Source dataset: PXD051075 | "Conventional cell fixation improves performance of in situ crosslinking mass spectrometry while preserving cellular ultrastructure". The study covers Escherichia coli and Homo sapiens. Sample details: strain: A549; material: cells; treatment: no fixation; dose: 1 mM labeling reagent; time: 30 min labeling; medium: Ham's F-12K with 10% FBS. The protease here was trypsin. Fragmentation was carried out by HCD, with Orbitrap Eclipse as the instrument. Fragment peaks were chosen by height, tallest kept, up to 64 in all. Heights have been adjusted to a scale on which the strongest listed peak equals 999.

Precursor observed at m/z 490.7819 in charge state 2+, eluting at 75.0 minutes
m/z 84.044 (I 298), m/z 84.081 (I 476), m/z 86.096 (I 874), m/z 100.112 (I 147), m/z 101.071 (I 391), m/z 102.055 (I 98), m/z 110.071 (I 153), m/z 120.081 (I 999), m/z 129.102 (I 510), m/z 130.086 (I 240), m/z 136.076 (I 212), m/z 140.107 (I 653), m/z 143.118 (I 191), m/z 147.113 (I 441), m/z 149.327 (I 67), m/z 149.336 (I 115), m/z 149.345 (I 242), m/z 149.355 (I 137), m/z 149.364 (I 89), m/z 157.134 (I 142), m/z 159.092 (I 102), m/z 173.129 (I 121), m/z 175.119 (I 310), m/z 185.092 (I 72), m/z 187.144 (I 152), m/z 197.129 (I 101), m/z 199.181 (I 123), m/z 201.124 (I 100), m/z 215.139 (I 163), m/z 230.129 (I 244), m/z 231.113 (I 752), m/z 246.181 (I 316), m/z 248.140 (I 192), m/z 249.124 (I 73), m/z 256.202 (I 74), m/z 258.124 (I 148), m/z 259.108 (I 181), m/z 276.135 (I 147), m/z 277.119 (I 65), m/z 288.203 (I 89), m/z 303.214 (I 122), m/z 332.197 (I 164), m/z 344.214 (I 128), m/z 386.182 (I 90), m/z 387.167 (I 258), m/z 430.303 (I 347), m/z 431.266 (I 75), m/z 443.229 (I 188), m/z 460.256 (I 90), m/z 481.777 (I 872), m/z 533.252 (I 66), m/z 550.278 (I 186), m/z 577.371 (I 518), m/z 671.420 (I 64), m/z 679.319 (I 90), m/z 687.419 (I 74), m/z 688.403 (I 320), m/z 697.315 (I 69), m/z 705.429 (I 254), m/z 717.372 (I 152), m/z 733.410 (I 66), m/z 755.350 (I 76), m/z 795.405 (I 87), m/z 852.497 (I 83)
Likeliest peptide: QFQFK(+56.03)VK (fairly confident)
PTMs: propionylation on K5
Chemical formula: C48H73N11O11
Calculated mass: 979.5491 Da
Precursor error: +0.1 ppm
Source protein: CTP synthase 1 (CTPS1, P17812)
Order not fixed by the main ion series: none
Annotation:
- 84.04: Q-17 immonium
- 84.08: K-17 immonium
- 101.07: a1
- 120.08: F immonium
- 129.10: y1-18
- 130.09: y1-17
- 147.11: y1
- 246.18: y2
- 248.14: a2
- 258.12: b2-18
- 259.11: b2-17
- 276.14: b2
- 332.20: internal FK(+56.03)
- 386.18: b3-18
- 387.17: b3-17
- 430.30: y3
- 431.27: internal FK(+56.03)V
- 460.26: internal QFK(+56.03)
- 481.78: p-18^2
- 533.25: b4-18
- 577.37: y4
- 688.40: y5-17
- 705.43: y5
- 717.37: b5-18
- 852.50: y6